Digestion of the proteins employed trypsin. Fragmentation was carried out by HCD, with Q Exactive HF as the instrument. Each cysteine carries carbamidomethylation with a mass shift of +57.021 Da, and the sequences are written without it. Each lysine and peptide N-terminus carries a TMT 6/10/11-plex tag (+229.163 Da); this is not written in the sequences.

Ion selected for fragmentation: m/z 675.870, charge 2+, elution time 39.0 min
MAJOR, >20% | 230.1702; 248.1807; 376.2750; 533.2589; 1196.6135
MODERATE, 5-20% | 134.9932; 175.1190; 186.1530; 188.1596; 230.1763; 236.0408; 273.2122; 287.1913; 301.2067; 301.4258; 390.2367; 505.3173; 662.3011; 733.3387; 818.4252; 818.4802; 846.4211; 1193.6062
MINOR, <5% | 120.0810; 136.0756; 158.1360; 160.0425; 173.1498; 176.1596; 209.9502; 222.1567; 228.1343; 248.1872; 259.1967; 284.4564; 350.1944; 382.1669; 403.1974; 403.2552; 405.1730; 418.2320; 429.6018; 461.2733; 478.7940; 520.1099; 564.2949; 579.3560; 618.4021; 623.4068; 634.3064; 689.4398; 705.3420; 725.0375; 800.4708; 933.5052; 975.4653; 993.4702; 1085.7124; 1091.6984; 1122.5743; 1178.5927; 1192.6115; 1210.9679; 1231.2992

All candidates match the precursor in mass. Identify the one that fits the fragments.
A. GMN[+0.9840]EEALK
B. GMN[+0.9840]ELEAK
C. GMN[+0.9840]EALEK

The answer is C. b and y ions matched to peaks: 9 for A, 9 for B and 13 for C.

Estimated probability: 99%
Explained peaks: 376.2750 [y1], 505.3173 [y2], 618.4021 [y3], 689.4398 [y4], 818.4802 [y5], 933.5052 [y6], 287.1913 [b1], 418.2320 [b2], 533.2589 [b3], 662.3011 [b4], 733.3387 [b5], 846.4211 [b6], 975.4653 [b7], 800.4708 [y5-H2O], 259.1967 [a1], 390.2367 [a2], 634.3064 [a4], 705.3420 [a5], 818.4252 [a6], 230.1702 [cleaved tag]